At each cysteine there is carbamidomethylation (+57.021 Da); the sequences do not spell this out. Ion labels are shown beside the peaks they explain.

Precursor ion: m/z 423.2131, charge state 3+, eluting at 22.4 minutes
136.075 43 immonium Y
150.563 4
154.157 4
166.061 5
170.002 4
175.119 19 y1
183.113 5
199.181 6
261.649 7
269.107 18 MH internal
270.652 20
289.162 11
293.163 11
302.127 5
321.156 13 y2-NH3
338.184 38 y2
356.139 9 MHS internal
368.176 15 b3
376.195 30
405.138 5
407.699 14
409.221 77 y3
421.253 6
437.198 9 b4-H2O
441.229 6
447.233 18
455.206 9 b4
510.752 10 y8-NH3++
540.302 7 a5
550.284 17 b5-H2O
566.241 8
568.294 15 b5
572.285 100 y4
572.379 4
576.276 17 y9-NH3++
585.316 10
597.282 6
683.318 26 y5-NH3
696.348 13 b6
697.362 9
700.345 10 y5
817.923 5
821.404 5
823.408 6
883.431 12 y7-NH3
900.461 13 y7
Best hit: VMHSLQYAYR
Estimated confidence: 99%
PTMs: none; Formula: C57H86N16O15S; Theoretical neutral mass: 1266.6179 Da; Error: -0.4 ppm; Matched intensity: 69%; Bond coverage: 7 of 9; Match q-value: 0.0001; Source protein: Large ribosomal subunit protein bL20 (rplT, A0A0D8FT79); Position in protein: 39-48; Species: Ferrimicrobium acidiphilum; Measured neutral mass: 1266.617 Da; Specificity: one end was not made by the enzyme; Residues whose order the peaks leave open: V1-H3

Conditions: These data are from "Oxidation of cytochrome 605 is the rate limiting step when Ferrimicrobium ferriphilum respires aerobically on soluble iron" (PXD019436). The sample comes from Ferrimicrobium acidiphilum DSM 19497. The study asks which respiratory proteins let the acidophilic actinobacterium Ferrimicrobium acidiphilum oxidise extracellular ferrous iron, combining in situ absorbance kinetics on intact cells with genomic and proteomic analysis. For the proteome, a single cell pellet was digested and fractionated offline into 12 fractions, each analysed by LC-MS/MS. The sample: strain: DSM 19497; material: cells. Digest: trypsin. Acquisition details: instrument Orbitrap Fusion, fragmentation HCD.